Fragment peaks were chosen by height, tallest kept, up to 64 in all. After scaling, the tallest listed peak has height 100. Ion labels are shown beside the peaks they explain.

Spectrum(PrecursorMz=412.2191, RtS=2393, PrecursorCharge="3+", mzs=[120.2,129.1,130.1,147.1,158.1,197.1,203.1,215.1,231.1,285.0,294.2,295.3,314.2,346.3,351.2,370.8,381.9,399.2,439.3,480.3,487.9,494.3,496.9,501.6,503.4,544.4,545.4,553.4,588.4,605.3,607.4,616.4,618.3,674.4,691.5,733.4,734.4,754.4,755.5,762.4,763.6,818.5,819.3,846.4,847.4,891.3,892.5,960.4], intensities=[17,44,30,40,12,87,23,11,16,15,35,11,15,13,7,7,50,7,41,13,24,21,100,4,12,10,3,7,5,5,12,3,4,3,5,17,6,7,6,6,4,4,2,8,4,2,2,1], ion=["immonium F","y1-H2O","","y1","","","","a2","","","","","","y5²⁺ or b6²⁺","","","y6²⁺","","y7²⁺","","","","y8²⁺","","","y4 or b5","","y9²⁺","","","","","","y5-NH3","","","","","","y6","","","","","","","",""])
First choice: ELDDAFRQIK (almost certain, 99%)
Formula: C54H87N15O18 | Monoisotopic mass: 1233.6354 Da | Intensity explained: 44% | Bonds covered: 5 of 9 | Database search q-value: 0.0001 | From protein: Serine/threonine-protein kinase MRCK alpha (Cdc42bpa, Q3UU96) | Position in protein: 522-531 | Taxon: Mus musculus | Measured neutral mass: 1233.635 Da | Residues whose order the peaks leave open: A5-I9

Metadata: This one is from Mus musculus. The sample: strain: Swiss; material: brain synaptic membrane fraction; time: postnatal day 15; extract: immunoprecipitation, on-bead tryptic digest. Proteins were proteolysed with trypsin. The instrument in this experiment was Orbitrap Fusion Lumos; ions were fragmented by HCD. MS2 resolution: low (0.5 m/z tolerance).